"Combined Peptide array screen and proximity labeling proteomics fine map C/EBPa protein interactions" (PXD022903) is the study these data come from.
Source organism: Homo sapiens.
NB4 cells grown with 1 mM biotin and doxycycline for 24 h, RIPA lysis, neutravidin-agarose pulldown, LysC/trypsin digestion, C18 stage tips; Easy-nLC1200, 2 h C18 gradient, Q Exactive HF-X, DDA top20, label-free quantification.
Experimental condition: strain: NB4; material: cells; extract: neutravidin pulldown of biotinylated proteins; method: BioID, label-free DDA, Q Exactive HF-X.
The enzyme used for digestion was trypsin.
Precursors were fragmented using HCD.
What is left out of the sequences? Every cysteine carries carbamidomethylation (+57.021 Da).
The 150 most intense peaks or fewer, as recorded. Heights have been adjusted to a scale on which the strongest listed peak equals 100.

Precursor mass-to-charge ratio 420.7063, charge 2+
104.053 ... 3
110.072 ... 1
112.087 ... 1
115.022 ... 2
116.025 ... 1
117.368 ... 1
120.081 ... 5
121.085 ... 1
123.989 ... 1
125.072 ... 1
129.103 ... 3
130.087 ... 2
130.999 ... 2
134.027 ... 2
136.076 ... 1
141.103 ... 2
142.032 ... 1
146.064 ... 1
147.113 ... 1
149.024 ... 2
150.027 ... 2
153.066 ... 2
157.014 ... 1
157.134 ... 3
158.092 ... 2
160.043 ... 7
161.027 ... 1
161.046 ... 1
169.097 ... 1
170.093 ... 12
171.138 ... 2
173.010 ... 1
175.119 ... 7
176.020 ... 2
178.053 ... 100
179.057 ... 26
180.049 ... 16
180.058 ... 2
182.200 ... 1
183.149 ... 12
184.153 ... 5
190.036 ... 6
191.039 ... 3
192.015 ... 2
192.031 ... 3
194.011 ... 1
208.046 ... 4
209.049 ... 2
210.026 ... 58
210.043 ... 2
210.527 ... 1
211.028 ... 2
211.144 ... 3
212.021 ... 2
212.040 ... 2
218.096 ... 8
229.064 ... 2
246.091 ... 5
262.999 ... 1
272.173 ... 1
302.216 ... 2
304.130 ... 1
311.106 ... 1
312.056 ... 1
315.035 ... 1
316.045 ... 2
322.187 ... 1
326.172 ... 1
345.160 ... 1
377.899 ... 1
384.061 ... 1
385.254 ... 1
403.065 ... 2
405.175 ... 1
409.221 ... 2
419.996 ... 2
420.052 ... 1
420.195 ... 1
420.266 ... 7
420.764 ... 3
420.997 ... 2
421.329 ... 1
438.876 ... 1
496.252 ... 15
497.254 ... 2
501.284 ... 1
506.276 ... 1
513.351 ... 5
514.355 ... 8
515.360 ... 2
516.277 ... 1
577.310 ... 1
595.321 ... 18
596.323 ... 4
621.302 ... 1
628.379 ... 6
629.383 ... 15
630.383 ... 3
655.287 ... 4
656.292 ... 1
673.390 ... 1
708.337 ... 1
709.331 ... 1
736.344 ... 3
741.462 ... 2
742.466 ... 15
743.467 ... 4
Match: NMVSSFR (0.99)
Chemical formula: C35H57N11O11S
Theoretical neutral mass: 839.3960 Da
Precursor error: +2.5 ppm
Bonds covered: 5 of 6
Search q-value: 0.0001
Source protein: E3 SUMO-protein ligase PIAS2 (PIAS2, O75928)
Protein positions: 9-15
Taxon: Homo sapiens
Neutral mass: 839.398 Da
Stretches of unproven order: N1-M2
Marked peaks: 104.053: imm(M); 112.087: imm(R-NH3); 120.081: imm(F); 121.085: imm(F) iso1; 158.092: y1-NH3; 175.119: y1; 218.096: a2; 229.064: b2-NH3; 246.091: b2; 322.187: y2; 345.160: b3; 409.221: y3; 496.252: y4; 497.254: y4 iso1; 577.310: y5-H2O; 595.321: y5; 596.323: y5 iso1; 709.331: y6-NH3